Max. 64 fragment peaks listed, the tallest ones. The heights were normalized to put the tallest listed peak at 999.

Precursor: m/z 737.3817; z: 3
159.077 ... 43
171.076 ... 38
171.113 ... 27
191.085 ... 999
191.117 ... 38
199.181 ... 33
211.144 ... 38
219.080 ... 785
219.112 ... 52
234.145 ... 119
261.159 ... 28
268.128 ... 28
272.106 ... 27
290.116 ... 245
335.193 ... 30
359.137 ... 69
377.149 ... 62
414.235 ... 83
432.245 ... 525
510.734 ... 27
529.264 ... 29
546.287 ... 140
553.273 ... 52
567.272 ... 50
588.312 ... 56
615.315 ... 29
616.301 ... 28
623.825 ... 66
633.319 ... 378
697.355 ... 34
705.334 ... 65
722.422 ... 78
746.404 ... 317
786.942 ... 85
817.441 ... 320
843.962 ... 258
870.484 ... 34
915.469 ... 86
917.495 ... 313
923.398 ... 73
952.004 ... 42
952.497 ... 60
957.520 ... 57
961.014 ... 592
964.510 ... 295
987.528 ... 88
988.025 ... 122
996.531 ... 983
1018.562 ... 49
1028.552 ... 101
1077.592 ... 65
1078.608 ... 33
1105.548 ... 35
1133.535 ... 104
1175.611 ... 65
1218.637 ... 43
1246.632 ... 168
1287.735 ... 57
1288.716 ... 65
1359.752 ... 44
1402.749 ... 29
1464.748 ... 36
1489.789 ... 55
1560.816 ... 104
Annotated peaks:
234.145,y2
335.193,y3
432.245,y4
546.287,y5
633.319,y6
746.404,y7
817.441,y8
964.510,y9
1077.592,y10
1287.735,y12
722.422,y13++
786.942,y14++
843.962,y15++
917.495,y16++
961.014,y17++
996.531,y18++
219.080,b2
290.116,b3
377.149,b4
923.398,b8
510.734,b9++
1133.535,b10
567.272,b10++
1246.632,b11
697.355,b12++
414.235,y4-H2O
529.264,y5-NH3
615.315,y6-H2O
952.004,y17-H2O++
952.497,y17-NH3++
987.528,y18-H2O++
988.025,y18-NH3++
272.106,b3-H2O
359.137,b4-H2O
191.085,a2
1105.548,a10
1218.637,a11
159.077,int AS
191.117,int FA-CO
211.144,int PI
219.112,int FA
261.159,int IF
Possible sequences:
1. SMASFNERPIIFALSNPTSK (confidence 0.99)
Elemental formula: C98H156N26O30S; Calculated monoisotopic mass: 2209.1201 Da; Error: +1.4 ppm; Share of listed intensity explained: 87%; Bonds covered: 17 of 19; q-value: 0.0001; Species: Psylliodes chrysocephalus; Order not shown by the fragments: S1-M2, S19-K20

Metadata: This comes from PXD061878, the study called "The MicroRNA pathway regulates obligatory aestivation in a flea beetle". The analysed material came from Psylliodes chrysocephalus. Sample details: material: whole body, adult females (pool of 4). The peptides result from digestion with trypsin. Spectra were acquired by HCD fragmentation; the instrument was Q Exactive.